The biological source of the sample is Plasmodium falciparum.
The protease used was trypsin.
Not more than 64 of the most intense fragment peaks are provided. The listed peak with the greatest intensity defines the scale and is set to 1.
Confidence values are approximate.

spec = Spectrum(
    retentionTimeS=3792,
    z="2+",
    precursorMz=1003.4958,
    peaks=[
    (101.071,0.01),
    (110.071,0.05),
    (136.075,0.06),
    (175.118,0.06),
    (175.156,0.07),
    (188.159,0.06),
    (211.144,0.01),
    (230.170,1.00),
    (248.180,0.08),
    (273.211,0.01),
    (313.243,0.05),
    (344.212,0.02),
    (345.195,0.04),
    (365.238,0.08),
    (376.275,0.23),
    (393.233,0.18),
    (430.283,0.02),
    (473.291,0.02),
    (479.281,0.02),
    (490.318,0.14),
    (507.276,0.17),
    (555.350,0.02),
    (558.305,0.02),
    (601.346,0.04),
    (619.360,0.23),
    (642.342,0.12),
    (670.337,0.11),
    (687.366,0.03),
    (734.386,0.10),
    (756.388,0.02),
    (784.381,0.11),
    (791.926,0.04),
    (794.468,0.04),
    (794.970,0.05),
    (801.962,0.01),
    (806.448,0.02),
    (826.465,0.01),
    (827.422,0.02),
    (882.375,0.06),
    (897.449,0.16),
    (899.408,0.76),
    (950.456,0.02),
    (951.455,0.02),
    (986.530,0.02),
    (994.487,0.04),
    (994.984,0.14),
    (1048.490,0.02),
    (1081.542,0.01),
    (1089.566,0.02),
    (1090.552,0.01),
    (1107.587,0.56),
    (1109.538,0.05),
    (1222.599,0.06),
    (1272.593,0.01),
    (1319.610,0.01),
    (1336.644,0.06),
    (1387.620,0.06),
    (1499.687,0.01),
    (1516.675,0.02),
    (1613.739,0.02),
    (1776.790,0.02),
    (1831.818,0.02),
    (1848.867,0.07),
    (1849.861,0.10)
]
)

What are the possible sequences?
1. [TMT6plex]-YNYNDPIYDENK[TMT6plex] (firm)

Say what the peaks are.
intact tag = 230.170, b5 = 899.408, y7 = 1107.587, y1 = 376.275, y3 = 619.360, b1 = 393.233, b2 = 507.276, y5 = 897.449, y2 = 490.318, parent-NH3^2 = 994.984, a3 = 642.342, b4 = 784.381, b3 = 670.337, y4 = 734.386, a1 = 365.238, Y immonium = 136.075, y9 = 1336.644, b5-NH3 = 882.375, b7 = 1109.538, parent-H2O^2 = 994.487, y3-H2O = 601.346, y2-NH3 = 473.291, y7-H2O = 1089.566, a2 = 479.281, b10 = 1516.675, a4 = 756.388, a7 = 1081.542, internal-PI = 211.144, y7-NH3 = 1090.552